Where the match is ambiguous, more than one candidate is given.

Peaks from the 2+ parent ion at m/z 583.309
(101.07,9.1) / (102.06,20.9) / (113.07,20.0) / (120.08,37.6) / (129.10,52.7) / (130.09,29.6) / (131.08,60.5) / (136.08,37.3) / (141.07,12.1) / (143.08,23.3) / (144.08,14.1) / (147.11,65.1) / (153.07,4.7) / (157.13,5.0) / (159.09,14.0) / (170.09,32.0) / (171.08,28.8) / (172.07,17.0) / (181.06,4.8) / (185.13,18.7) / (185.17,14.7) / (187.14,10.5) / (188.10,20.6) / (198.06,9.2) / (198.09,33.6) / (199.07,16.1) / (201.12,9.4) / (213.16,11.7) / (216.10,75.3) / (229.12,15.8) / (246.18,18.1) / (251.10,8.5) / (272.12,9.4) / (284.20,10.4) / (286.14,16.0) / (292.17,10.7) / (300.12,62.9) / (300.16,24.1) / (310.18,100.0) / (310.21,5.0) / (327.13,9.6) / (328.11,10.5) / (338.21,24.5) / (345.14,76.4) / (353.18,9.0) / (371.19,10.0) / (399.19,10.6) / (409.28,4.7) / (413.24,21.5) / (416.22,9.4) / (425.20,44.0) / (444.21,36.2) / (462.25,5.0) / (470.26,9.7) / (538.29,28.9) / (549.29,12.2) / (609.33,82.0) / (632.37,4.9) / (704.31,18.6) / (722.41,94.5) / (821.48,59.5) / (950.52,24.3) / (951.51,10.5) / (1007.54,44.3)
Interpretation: [Carbamidomethyl]-TGEVIALDYK
Estimated probability: 85%
Mods: carbamidomethylation on the N-terminus
Molecular formula: C52H84N12O18
Bonds covered: 9 of 9
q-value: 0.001
From protein: Alpha-subunit of electron transfer flavoprotein (etfA1, Q188I8)
Location: 183-192
Taxon: Clostridioides difficile
Fragment ions:
imm E: 102.06
y1-H2O+: 129.10
y1-NH3+: 130.09
a1+: 131.08
imm Y: 136.08
y1+: 147.11
IA-CO internal: 157.13
IA internal: 185.13
VI-CO internal: 185.17
a2+: 188.10
b2-H2O+: 198.09
EV-CO internal: 201.12
VI internal: 213.16
b2+: 216.10
EV internal: 229.12
VIA internal: 284.20
GEV internal: 286.14
y2-H2O+: 292.17
ALD internal: 300.16
y2+: 310.18
b3-H2O+: 327.13
b3+: 345.14
EVIA internal: 413.24
a4+: 416.22
y3+: 425.20
b4+: 444.21
y4+: 538.29
y5+: 609.33
y6+: 722.41
y7+: 821.48
y8+: 950.52
y9+: 1007.54

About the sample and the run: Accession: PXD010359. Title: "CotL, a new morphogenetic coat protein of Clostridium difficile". This one is from Clostridioides difficile 630. Experimental condition: strain: 630; material: spores; extract: total spore proteins, urea 8 M. The protease here was trypsin. Setup: Q Exactive HF, HCD.